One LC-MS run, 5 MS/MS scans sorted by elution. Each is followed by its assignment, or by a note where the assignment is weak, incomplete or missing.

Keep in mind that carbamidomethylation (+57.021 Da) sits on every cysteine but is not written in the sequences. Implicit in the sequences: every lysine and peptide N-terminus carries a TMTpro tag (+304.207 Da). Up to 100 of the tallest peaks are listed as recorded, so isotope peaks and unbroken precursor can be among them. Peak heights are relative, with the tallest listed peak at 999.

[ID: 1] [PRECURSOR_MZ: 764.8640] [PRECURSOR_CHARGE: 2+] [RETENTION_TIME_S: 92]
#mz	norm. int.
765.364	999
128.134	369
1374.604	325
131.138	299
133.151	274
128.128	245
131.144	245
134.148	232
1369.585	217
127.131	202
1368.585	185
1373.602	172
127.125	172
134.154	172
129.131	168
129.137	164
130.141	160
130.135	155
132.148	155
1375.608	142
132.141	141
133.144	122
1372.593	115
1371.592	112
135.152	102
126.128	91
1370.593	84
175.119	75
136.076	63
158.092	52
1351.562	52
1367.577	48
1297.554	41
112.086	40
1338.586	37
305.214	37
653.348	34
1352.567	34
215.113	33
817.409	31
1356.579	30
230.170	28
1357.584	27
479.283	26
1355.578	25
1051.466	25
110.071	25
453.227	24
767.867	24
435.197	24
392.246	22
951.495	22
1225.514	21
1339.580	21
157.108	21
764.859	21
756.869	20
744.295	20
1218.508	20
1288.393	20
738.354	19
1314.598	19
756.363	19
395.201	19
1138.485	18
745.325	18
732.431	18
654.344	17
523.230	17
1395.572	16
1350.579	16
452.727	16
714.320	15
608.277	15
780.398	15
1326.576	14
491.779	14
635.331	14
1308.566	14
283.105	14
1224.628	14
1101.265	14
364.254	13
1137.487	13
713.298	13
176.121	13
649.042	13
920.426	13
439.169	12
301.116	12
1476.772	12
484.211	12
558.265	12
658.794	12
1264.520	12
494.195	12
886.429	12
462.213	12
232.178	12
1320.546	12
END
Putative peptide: SSSSYSSSGYGR (medium)
Ions assigned:
- immonium R-NH3, 112.086
- reporter, 126.128
- reporter, 127.125
- reporter, 127.131
- reporter, 128.128
- reporter, 128.134
- reporter, 129.131
- reporter, 129.137
- reporter, 130.135
- reporter, 130.141
- reporter, 131.138
- reporter, 131.144
- reporter, 132.141
- reporter, 132.148
- reporter, 133.144
- reporter, 133.151
- reporter, 134.148
- reporter, 134.154
- reporter, 135.152
- immonium Y, 136.076
- y(1)-H2O, 157.108
- y(1)-NH3, 158.092
- y(1), 175.119
- y(1) M+1, 176.121
- y(2)-NH3, 215.113
- cleaved tag, 305.214
- a(1), 364.254
- b(1), 392.246
- y(3), 395.201
- y(4)-NH3, 435.197
- b(2), 479.283
- y(6)-H2O, 608.277
- b(4)-H2O, 635.331
- b(4), 653.348
- p-NH3++, 756.363
- p-NH3++ M+1, 756.869
- p++, 764.859
- y(11), 1137.487
- y(11) M+1, 1138.485

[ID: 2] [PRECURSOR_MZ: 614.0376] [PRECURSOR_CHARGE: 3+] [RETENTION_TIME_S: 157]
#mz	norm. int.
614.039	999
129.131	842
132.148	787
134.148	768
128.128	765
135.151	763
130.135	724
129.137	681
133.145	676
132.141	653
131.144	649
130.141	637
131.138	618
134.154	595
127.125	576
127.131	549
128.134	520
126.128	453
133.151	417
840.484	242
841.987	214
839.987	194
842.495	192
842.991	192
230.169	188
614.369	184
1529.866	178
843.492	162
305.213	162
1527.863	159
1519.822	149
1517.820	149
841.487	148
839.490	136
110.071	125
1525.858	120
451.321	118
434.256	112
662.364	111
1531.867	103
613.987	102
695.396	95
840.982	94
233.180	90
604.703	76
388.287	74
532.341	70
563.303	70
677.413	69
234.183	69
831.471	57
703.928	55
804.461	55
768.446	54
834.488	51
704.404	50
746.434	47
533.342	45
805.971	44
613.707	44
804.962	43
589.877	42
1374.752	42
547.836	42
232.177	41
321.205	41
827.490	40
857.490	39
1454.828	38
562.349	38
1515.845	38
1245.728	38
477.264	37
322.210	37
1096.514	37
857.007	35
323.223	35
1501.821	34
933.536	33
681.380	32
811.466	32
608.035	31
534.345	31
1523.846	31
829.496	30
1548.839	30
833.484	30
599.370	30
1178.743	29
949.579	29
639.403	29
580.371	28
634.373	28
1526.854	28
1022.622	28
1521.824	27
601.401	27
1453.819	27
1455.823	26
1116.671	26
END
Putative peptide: EEVKS[-18.0106]PEK (fairly high)
Ions assigned:
- reporter, 126.128
- reporter, 127.125
- reporter, 127.131
- reporter, 128.128
- reporter, 128.134
- reporter, 129.131
- reporter, 129.137
- reporter, 130.135
- reporter, 130.141
- reporter, 131.138
- reporter, 131.144
- reporter, 132.141
- reporter, 132.148
- reporter, 133.145
- reporter, 133.151
- reporter, 134.148
- reporter, 134.154
- reporter, 135.151
- cleaved tag, 305.213
- b(1), 434.256
- y(1), 451.321
- b(4)++, 547.836
- y(2)-H2O, 562.349
- b(2), 563.303
- y(2), 580.371
- y(5)++, 589.877
- p-H2O+++, 608.035
- p+++, 614.039
- p+++ M+1, 614.369
- a(3), 634.373
- y(6)++, 639.403
- b(3), 662.364
- y(3), 677.413
- b(7)++, 695.396
- y(7)++, 703.928
- y(4), 746.434
- y(5), 1178.743

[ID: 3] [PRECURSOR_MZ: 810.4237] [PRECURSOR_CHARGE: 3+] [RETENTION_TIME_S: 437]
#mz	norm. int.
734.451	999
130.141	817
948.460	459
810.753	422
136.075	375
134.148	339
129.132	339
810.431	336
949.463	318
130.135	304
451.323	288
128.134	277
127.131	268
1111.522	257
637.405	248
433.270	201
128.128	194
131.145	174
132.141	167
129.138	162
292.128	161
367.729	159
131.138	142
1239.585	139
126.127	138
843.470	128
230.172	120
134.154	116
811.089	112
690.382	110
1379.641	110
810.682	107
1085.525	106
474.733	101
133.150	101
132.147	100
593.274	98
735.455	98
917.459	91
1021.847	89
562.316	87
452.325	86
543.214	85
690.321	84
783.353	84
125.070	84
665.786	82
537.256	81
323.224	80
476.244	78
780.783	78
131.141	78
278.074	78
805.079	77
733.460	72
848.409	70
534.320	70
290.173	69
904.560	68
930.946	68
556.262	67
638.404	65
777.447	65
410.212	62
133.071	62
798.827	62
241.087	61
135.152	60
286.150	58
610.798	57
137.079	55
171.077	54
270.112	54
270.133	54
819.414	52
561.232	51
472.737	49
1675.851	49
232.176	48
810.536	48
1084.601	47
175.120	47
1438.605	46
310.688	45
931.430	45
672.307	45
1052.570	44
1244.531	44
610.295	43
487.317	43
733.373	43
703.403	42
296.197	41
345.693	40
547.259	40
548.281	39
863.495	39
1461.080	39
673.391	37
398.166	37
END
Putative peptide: QEQEEYQ[+0.9840]REGIPWK (fairly high)
Ions assigned:
- reporter, 126.127
- reporter, 127.131
- reporter, 128.128
- reporter, 128.134
- reporter, 129.132
- reporter, 129.138
- reporter, 130.135
- reporter, 130.141
- reporter, 131.138
- reporter, 131.141
- reporter, 131.145
- reporter, 132.141
- reporter, 132.147
- reporter, 133.150
- reporter, 134.148
- reporter, 134.154
- reporter, 135.152
- immonium Y, 136.075
- immonium Y M+1, 137.079
- int. Q[+0.9840]R, 286.150
- y(2)-NH3++, 310.688
- y(3)++, 367.729
- b(1), 433.270
- y(1), 451.323
- y(1) M+1, 452.325
- a(2), 534.320
- b(2), 562.316
- y(2), 637.405
- y(2) M+1, 638.404
- b(8)-NH3++, 690.321
- b(3), 690.382
- y(3), 734.451
- y(3) M+1, 735.455
- b(10)-NH3++, 783.353
- b(4), 819.414
- b(11)++, 848.409
- y(5), 904.560
- b(5)-NH3, 931.430
- b(5), 948.460
- b(5) M+1, 949.463
- b(6), 1111.522
- b(8)-NH3, 1379.641

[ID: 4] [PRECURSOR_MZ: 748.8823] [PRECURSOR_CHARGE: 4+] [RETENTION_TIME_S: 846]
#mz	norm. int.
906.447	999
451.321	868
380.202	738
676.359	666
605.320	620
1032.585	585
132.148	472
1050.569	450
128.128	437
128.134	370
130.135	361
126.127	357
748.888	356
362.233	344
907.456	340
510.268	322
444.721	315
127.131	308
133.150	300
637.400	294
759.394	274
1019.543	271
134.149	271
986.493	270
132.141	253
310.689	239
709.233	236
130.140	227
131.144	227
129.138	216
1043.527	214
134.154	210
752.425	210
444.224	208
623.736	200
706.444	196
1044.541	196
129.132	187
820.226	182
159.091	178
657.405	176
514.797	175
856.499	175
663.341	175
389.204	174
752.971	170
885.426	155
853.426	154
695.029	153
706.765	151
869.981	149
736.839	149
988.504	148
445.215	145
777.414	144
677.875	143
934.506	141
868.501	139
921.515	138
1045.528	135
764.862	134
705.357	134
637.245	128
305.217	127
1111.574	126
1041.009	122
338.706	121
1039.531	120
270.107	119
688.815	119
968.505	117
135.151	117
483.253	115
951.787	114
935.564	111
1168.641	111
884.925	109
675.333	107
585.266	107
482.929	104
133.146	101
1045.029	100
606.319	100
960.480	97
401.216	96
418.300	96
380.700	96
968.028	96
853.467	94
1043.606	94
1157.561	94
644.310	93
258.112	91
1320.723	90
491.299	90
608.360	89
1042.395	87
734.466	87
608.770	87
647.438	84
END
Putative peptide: GQDATELESSDAFLLAADTDWK selected as M+1 (high)
Ions assigned:
- reporter, 126.127
- reporter, 127.131
- reporter, 128.128
- reporter, 128.134
- reporter, 129.132
- reporter, 129.138
- reporter, 130.135
- reporter, 130.140
- reporter, 131.144
- reporter, 132.141
- reporter, 132.148
- reporter, 133.146
- reporter, 133.150
- reporter, 134.149
- reporter, 134.154
- reporter, 135.151
- immonium W, 159.091
- cleaved tag, 305.217
- y(2)-NH3++, 310.689
- b(1), 362.233
- y(1), 451.321
- b(3), 605.320
- b(3) M+1, 606.319
- y(2), 637.400
- b(4), 676.359
- y(3), 752.425
- b(5)-H2O, 759.394
- b(5), 777.414
- y(4), 853.467
- b(6), 906.447
- b(6) M+1, 907.456
- y(5), 968.505
- b(7), 1019.543
- y(6), 1039.531
- y(16)++, 1043.527

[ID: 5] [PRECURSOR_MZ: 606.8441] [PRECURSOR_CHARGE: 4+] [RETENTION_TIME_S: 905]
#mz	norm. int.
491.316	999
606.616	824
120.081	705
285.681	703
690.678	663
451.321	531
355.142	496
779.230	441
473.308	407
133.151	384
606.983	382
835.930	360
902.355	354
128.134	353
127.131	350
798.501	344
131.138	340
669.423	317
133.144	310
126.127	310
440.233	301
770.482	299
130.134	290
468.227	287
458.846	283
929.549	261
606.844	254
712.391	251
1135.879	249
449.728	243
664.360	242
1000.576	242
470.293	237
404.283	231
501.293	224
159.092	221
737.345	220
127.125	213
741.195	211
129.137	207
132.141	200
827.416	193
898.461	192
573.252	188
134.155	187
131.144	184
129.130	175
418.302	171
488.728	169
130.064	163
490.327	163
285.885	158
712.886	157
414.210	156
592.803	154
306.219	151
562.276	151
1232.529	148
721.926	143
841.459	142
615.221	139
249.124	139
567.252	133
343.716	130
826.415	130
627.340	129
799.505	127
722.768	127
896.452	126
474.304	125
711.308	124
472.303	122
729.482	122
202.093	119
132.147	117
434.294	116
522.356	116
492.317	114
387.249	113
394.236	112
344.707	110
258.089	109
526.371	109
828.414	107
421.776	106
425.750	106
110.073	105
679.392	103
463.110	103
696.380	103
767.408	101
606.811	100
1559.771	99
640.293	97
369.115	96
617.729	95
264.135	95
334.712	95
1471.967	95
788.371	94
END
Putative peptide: VSPPLMAPPCIWTFAK selected as M+1 (high)
Ions assigned:
- immonium F, 120.081
- reporter, 126.127
- reporter, 127.125
- reporter, 127.131
- reporter, 128.134
- reporter, 129.130
- reporter, 129.137
- reporter, 130.134
- reporter, 131.138
- reporter, 131.144
- reporter, 132.141
- reporter, 132.147
- reporter, 133.144
- reporter, 133.151
- reporter, 134.155
- immonium W, 159.092
- int. PPC, 355.142
- b(1), 404.283
- y(1)-NH3, 434.294
- y(1), 451.321
- int. PPCI, 468.227
- b(2)-H2O, 473.308
- b(2), 491.316
- b(2) M+1, 492.317
- y(2), 522.356
- y(3), 669.423
- y(9)++, 712.391
- y(4), 770.482
- b(5), 798.501
- b(5) M+1, 799.505
- b(6), 929.549
- b(7), 1000.576

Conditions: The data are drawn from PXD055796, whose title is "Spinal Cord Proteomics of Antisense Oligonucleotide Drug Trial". The sample comes from Homo sapiens. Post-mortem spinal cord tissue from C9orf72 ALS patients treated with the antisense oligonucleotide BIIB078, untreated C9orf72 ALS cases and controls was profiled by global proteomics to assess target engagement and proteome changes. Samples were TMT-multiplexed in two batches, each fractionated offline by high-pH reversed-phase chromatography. The sample: run type: fraction series; material: spinal cord tissue; extract: high-pH reversed-phase peptide fraction; fraction: 55. Enzymatic digestion was performed using trypsin. Mass spectrometer Orbitrap Astral, fragmentation HCD.